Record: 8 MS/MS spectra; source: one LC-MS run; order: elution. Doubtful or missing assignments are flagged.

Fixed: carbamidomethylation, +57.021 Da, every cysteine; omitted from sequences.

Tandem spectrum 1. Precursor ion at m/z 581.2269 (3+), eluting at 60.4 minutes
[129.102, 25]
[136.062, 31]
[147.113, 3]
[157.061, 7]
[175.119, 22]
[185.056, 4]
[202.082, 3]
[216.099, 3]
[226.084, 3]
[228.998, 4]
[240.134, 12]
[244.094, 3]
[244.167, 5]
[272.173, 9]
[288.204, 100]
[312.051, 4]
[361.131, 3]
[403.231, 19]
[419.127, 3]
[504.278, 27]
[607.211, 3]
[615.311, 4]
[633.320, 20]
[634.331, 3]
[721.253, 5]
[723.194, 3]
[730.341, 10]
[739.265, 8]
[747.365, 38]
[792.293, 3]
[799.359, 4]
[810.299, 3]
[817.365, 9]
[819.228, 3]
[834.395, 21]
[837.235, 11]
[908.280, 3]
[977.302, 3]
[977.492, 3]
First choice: DS[+79.9663]SHDTNASNETDIR - 70%; alternatively DSS[+79.9663]HDTNASNETDIR - 25%
Localization is not certain.
Fragment annotation under the best match: 175.119 -> y1, 185.056 -> b2-H3PO4, 202.082 -> SN internal, 216.099 -> TN internal, 226.084 -> NE-H2O internal, 244.094 -> NE internal, 288.204 -> y2, 403.231 -> y3, 419.127 -> b7²⁺, 504.278 -> y4, 615.311 -> y5-H2O, 633.320 -> y5, 723.194 -> b6, 730.341 -> y6-NH3, 739.265 -> b7-H3PO4, 747.365 -> y6, 810.299 -> b8-H3PO4, 817.365 -> y7-NH3, 819.228 -> b7-H2O, 834.395 -> y7, 837.235 -> b7, 908.280 -> b8, 977.302 -> b9-H2O

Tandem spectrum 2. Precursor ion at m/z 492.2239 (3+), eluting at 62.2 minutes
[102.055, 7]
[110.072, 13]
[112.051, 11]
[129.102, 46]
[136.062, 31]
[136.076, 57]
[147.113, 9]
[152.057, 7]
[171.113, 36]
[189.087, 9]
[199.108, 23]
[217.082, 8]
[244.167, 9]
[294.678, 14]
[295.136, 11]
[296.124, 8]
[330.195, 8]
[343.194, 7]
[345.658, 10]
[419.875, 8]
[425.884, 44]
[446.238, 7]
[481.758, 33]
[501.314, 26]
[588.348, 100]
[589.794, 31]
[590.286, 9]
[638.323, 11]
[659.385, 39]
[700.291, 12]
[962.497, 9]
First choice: TPSEAS[+79.9663]YASTRPK - 99%
Fragment annotation: 102.055 -> E immonium, 129.102 -> y1-H2O, 136.076 -> Y immonium, 147.113 -> y1, 171.113 -> a2, 189.087 -> ST internal, 199.108 -> b2, 217.082 -> SE internal, 244.167 -> y2, 294.678 -> y5²⁺, 330.195 -> y6²⁺, 446.238 -> y8-H3PO4²⁺, 481.758 -> y9-H3PO4²⁺, 501.314 -> y4, 588.348 -> y5, 589.794 -> y11-H3PO4²⁺, 638.323 -> y12-H3PO4²⁺, 659.385 -> y6, 962.497 -> y9-H3PO4

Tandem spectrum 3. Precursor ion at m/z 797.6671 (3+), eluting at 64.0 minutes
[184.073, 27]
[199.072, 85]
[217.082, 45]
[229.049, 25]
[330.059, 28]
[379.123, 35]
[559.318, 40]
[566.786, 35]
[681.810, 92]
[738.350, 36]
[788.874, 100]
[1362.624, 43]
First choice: ESSES[+79.9663]SQTIDDNDSEKGGGQLK - 40%; alternatively ESSESS[+79.9663]QTIDDNDSEKGGGQLK - 25%; alternatively ES[+79.9663]SESSQTIDDNDSEKGGGQLK - 15%; alternatively ESS[+79.9663]ESSQTIDDNDSEKGGGQLK - 5%
Localization is not certain.
Fragment annotation under the best match: 199.072 -> b2-H2O, 217.082 -> b2, 559.318 -> y6, 566.786 -> y11²⁺, 681.810 -> y13²⁺, 738.350 -> y14²⁺, 788.874 -> y15²⁺, 1362.624 -> y13

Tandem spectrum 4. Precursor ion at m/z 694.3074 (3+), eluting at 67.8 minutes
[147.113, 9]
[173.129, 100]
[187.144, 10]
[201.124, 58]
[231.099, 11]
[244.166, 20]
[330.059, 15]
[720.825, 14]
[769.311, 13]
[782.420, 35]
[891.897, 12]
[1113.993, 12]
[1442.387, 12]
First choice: SILTEGDEGSET[+79.9663]PKSDAHK - 35%; alternatively SILTEGDEGS[+79.9663]ETPKSDAHK - 25%; alternatively anything else - 40%
Localization is not certain.
Fragment annotation under the best match: 147.113 -> y1, 173.129 -> a2, 201.124 -> b2, 231.099 -> TE internal, 769.311 -> y14²⁺, 782.420 -> y7, 891.897 -> y17-H3PO4²⁺

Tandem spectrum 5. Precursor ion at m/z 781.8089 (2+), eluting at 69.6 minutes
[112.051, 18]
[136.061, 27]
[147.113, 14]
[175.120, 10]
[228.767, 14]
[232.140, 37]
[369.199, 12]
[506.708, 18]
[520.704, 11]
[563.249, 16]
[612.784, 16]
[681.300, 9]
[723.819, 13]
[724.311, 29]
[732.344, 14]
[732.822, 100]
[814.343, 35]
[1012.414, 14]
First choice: [-17.0265]-QEVLS[+79.9663]EDENSHGR - 85%; alternatively [-17.0265]-QEVLSEDENS[+79.9663]HGR - 10%
Localization is not certain.
Fragment annotation under the best match: 175.120 -> y1, 232.140 -> y2, 369.199 -> y3, 506.708 -> y9-H3PO4²⁺, 563.249 -> y10-H3PO4²⁺, 612.784 -> y11-H3PO4²⁺, 681.300 -> y6-H2O, 732.822 -> precursor-H3PO4²⁺, 814.343 -> y7, 1012.414 -> y9-H3PO4

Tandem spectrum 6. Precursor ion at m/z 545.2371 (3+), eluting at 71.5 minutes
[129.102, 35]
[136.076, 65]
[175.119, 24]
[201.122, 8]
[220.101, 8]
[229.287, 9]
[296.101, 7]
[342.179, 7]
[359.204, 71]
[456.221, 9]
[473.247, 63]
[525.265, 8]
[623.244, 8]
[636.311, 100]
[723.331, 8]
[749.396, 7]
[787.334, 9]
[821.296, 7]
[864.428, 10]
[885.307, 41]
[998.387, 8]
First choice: KS[+79.9663]PTEM[+15.9949]DLYNPSR - 95%; alternatively KSPT[+79.9663]EM[+15.9949]DLYNPSR - 5%
Localization is not certain.
Fragment annotation under the best match: 136.076 -> Y immonium, 175.119 -> y1, 296.101 -> b2, 342.179 -> y3-NH3, 359.204 -> y3, 456.221 -> y4-NH3, 473.247 -> y4, 525.265 -> b5-H3PO4, 623.244 -> b5, 636.311 -> y5, 749.396 -> y6, 787.334 -> b7-H3PO4, 864.428 -> y7, 885.307 -> b7, 998.387 -> b8

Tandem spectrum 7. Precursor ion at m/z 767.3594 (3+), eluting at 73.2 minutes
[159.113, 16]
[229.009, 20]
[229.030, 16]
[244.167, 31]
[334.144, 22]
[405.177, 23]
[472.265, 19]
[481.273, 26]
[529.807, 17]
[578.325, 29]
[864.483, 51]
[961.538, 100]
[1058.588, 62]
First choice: VSM[+15.9949]APSQSSSS[+79.9663]PPPPEPVPTPK - 40%; alternatively VSM[+15.9949]APSQSSS[+79.9663]SPPPPEPVPTPK - 15%; alternatively VSM[+15.9949]APSQS[+79.9663]SSSPPPPEPVPTPK - 10%; alternatively VSM[+15.9949]APSQSS[+79.9663]SSPPPPEPVPTPK - 10%; alternatively anything else - 25%
Localization is not certain.
Fragment annotation under the best match: 159.113 -> a2, 244.167 -> y2, 334.144 -> b3, 405.177 -> b4, 472.265 -> y9-H2O²⁺, 481.273 -> y9²⁺, 529.807 -> y10²⁺, 578.325 -> y11²⁺, 864.483 -> y8, 961.538 -> y9, 1058.588 -> y10

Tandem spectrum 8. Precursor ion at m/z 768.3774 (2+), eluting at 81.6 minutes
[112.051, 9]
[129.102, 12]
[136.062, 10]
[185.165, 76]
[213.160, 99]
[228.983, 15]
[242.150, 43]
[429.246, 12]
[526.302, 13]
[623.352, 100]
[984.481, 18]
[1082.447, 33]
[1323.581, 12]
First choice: VILQYES[+79.9663]PPPGQK - 90%
Fragment annotation: 129.102 -> y1-H2O, 185.165 -> a2, 213.160 -> b2, 242.150 -> LQ internal, 429.246 -> y4, 526.302 -> y5, 623.352 -> y6, 984.481 -> y9-H3PO4, 1082.447 -> y9, 1323.581 -> y11

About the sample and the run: Organism of origin: Caenorhabditis elegans. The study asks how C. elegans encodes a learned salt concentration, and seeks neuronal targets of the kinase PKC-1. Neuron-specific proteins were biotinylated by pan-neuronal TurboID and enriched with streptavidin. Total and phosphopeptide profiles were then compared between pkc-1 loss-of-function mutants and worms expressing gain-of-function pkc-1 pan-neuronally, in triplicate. Young adult worms sonicated in PTS buffer; biotinylated proteins enriched on streptavidin agarose; reduced, alkylated, trypsin digested, detergent removed, C18 desalted. Sample conditions: material: whole animals, neuronal proteins labelled by TurboID; genotype: pkc-1(nj3) loss of function; pan-neuronal TurboID; time: young adult; extract: streptavidin-enriched proteins, phosphopeptides. The proteins were cleaved with trypsin. How were the spectra acquired? On Q Exactive HF, using HCD.